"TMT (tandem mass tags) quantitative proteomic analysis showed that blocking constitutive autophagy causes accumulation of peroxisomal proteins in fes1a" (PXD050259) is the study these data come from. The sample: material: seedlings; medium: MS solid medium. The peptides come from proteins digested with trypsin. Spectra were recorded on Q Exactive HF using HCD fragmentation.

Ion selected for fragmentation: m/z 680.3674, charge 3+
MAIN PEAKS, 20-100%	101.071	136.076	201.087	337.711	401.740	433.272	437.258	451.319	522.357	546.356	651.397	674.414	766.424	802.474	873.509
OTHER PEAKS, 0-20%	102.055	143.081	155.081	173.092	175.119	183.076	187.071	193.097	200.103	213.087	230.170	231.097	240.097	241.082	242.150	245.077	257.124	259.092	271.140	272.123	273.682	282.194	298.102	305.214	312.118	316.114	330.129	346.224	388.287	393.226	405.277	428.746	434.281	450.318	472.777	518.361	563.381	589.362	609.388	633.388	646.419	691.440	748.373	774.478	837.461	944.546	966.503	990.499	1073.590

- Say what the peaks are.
  451.319 (y1 +K[+304.2071]), 522.357 (y2 +A), 651.397 (y3 +E), 766.424 (y4 +D), 837.461 (y5 +A), 966.503 (y6 +E), 433.272 (b1 +[+304.2071]-Q), 546.356 (b2 +L), 674.414 (b3 +Q), 802.474 (b4 +Q), 873.509 (b5 +A), 944.546 (b6 +A), 1073.590 (b7 +E), 633.388 (y3-H2O), 405.277 (a1), 518.361 (a2), 646.419 (a3), 774.478 (a4), 143.081 (internal AA), 173.092 (internal AE-CO), 183.076 (internal AE-H2O), 187.071 (internal AD), 200.103 (internal QA), 201.087 (internal AE), 231.097 (internal EE-CO), 241.082 (internal EE-H2O), 242.150 (internal LQ), 245.077 (internal DE), 257.124 (internal QQ), 259.092 (internal EE), 271.140 (internal QAA), 272.123 (internal AAE), 298.102 (internal EAD-H2O), 312.118 (internal AEE-H2O), 316.114 (internal EAD), 330.129 (internal AEE), 101.071 (imm. Q), 102.055 (imm. E), 305.214 (intact tag)

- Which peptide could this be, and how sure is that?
  [+304.2071]-QLQQAAEEADEAK[+304.2071]
Est. probability: 0.99

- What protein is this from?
  Protein WEAK CHLOROPLAST MOVEMENT UNDER BLUE LIGHT 1 (WEB1, O48724), residues 552 to 564; the same sequence is also encoded elsewhere (other genes: 3).

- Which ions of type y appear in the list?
  y1, y2, y3, y4, y5 and y6.

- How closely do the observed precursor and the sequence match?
  Computed m/z 680.3682, giving -1.2 ppm error.